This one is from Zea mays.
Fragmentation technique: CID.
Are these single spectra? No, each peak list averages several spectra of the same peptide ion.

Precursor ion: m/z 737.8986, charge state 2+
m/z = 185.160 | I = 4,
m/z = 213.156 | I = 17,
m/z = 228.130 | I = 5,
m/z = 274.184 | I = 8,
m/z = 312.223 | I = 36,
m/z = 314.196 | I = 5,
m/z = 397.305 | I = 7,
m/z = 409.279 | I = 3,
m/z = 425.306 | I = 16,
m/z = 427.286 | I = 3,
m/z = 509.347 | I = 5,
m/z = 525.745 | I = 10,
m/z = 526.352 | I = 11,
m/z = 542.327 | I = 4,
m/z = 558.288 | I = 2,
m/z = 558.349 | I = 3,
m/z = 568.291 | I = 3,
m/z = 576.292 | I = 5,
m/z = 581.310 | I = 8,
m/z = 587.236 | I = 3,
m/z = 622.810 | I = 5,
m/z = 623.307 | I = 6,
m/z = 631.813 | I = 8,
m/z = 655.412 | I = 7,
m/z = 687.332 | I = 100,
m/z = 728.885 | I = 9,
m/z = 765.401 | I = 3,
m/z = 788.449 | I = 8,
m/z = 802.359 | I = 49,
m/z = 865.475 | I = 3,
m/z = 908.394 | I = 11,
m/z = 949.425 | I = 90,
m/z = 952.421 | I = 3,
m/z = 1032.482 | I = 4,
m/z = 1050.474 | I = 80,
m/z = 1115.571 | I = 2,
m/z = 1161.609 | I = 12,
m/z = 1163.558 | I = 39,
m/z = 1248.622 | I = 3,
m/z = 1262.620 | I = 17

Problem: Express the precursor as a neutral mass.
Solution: First m/z − 1.00728, then × 2: 1473.783 Da.

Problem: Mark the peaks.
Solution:
| m/z | ion |
|---|---|
| 274.184 | y(2) +VR |
| 687.332 | y(6) |
| 802.359 | y(7) +D |
| 949.425 | y(8) +F |
| 1050.474 | y(9) +T |
| 525.745 | y(9)²⁺ |
| 1163.558 | y(10) +L |
| 1262.620 | y(11) +V |
| 631.813 | y(11)²⁺ |
| 213.156 | b(2) +IV |
| 312.223 | b(3) +V |
| 425.306 | b(4) +L |
| 526.352 | b(5) +T |
| 788.449 | b(7) +FD |
| 622.810 | y(11)-H2O²⁺ |
| 623.307 | y(11)-NH3²⁺ |
| 655.412 | b(6)-H2O |
| 185.160 | a(2) |
| 728.885 | parent-H2O²⁺ |

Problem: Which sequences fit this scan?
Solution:
- IVVLTFDPNSDVR (0.99)

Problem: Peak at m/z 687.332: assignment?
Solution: Peak at m/z 687.332, assigned y(6): the last 6 residues (PNSDVR), charge 1+.